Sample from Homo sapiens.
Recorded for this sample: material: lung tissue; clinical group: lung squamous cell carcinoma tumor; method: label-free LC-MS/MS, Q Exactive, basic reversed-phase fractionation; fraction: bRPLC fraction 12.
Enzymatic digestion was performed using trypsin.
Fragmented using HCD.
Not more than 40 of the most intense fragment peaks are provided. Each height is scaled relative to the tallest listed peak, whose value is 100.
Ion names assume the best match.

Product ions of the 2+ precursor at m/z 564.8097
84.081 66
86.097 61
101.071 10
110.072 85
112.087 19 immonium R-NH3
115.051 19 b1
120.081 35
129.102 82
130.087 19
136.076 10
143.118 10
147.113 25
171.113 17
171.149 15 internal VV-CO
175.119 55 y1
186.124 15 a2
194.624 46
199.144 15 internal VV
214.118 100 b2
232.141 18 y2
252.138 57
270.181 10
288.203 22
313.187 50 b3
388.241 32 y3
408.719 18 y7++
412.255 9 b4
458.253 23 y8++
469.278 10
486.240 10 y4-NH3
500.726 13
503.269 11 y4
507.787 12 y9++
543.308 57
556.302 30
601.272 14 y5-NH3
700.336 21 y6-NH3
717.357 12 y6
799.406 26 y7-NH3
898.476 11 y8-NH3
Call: (carb)-AVVVVDDRGR (prob. 0.99)
Intensity explained: 43%
Protein's organism: Homo sapiens
Measured neutral mass: 1127.605 Da
Order taken from the database: V5-D6